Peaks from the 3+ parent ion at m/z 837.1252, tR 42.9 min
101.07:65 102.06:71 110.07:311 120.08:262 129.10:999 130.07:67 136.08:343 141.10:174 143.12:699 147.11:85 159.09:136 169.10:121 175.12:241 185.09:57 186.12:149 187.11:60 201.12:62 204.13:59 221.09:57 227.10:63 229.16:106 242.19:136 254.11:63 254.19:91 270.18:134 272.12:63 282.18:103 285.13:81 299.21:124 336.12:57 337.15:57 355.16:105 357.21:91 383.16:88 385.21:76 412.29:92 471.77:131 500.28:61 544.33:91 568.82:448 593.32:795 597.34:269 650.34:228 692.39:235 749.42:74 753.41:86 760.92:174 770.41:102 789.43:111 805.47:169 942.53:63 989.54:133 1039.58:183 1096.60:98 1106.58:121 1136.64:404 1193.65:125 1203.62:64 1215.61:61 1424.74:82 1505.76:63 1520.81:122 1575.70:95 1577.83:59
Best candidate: (cam)-IKLDGYELPSSLPPHLVPPSHR (20%); alternatively IK(cam)LDGYELPSSLPPHLVPPSHR (15%); alternatively something else (65%)
Positional isomers that this scan does not fully resolve.
Neutral mass: 2508.354 Da
Peak identities under the best match:
101.07 65 n/a
102.06 71 E immonium
110.07 311 H immonium
120.08 262 n/a
129.10 999 n/a
130.07 67 n/a
136.08 343 Y immonium
141.10 174 b2-H2O^2
143.12 699 a1
147.11 85 n/a
159.09 136 n/a
169.10 121 n/a
175.12 241 y1
185.09 57 internal-PS
186.12 149 n/a
187.11 60 n/a
201.12 62 internal-SL
204.13 59 n/a
221.09 57 internal-GY
227.10 63 n/a
229.16 106 n/a
242.19 136 internal-KL
254.11 63 internal-PSS-H2O
254.19 91 n/a
270.18 134 n/a
272.12 63 internal-PSS
282.18 103 b2-NH3
285.13 81 n/a
299.21 124 b2
336.12 57 internal-DGY
337.15 57 n/a
355.16 105 n/a
357.21 91 internal-KLD
383.16 88 n/a
385.21 76 internal-LPSS
412.29 92 b3
471.77 131 y8^2
500.28 61 n/a
544.33 91 internal-PPHLV
568.82 448 y10^2
593.32 795 y5
597.34 269 n/a
650.34 228 n/a
692.39 235 y6
749.42 74 n/a
753.41 86 n/a
760.92 174 y14^2
770.41 102 n/a
789.43 111 n/a
805.47 169 y7
942.53 63 y8
989.54 133 b8
1039.58 183 y9
1096.60 98 n/a
1106.58 121 n/a
1136.64 404 y10
1193.65 125 n/a
1203.62 64 n/a
1215.61 61 n/a
1424.74 82 n/a
1505.76 63 n/a
1520.81 122 n/a
1575.70 95 n/a
1577.83 59 n/a

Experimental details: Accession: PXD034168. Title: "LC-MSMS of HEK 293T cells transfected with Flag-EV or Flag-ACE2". Source species: Homo sapiens. Conditions of this sample: strain: HEK293T; material: cell lysate; genotype: Flag empty vector; treatment: bait: none (Flag empty vector control); extract: anti-FLAG M2 immunoprecipitation, whole gel lane. Enzymatic digestion was performed using trypsin. How were the spectra acquired? On Q Exactive HF, using HCD.